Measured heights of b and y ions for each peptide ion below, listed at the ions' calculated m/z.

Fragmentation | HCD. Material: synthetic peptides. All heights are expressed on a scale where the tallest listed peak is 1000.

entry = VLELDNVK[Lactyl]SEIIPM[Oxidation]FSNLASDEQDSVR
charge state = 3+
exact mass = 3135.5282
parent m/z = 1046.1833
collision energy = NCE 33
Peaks
175.119; 1000 = y1
1006.444; 830 = y9
935.406; 418 = y8
856.383; 411 = y15^2
1467.671; 354 = y13
1119.528; 300 = y10
733.348; 256 = y6
342.202; 251 = b3
1320.603; 242 = y12
213.160; 229 = b2
1233.571; 194 = y11
848.374; 146 = y7
1009.511; 134 = b17^2
361.219; 125 = y3

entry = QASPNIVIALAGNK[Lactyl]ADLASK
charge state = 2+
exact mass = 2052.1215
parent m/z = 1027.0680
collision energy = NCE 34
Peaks
1230.669; 1000 = y12
1046.548; 843 = y10
975.511; 766 = y9
1159.632; 555 = y11
1442.821; 538 = y14
200.103; 410 = b2
604.330; 358 = y6
533.293; 322 = y5
418.266; 305 = y4
234.145; 286 = y2
287.135; 281 = b3
305.182; 259 = y3
804.446; 225 = y7
918.489; 167 = y8
611.315; 160 = b6
710.383; 118 = b7
147.113; 117 = y1
498.231; 115 = b5
1767.001; 94 = y17
1555.905; 92 = y15
894.504; 71 = b9
823.467; 59 = b8
384.188; 34 = b4
1669.948; 25 = y16

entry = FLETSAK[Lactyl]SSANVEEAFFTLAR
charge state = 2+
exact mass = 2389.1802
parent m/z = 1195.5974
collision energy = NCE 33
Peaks
1541.759; 1000 = y14
175.119; 645 = y1
1083.547; 528 = y9
1454.727; 435 = y13
1296.658; 416 = y11
1741.875; 349 = y15
1367.695; 275 = y12
1182.615; 251 = y10
607.356; 248 = y5
954.504; 243 = y8
261.160; 205 = b2
754.425; 201 = y6
825.462; 173 = y7
1899.945; 143 = y17
390.202; 141 = b3
1812.913; 133 = y16
460.288; 116 = y4
246.156; 112 = y2

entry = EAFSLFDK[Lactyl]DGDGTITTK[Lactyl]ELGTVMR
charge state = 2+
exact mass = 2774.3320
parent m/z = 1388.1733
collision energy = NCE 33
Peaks
1207.635; 1000 = y10
1478.788; 771 = y13
563.297; 758 = y5
1650.837; 592 = y15
175.119; 505 = y1
1106.587; 489 = y9
676.381; 466 = y6
805.424; 434 = y7
1765.864; 415 = y16
1320.719; 376 = y11
1005.540; 334 = y8
201.087; 225 = b2
1421.767; 203 = y12
306.159; 195 = y2
1965.980; 133 = y17
348.155; 129 = b3
405.228; 123 = y3
435.187; 123 = b4
1593.815; 122 = y14
506.276; 121 = y4
548.271; 114 = b5
695.340; 80 = b6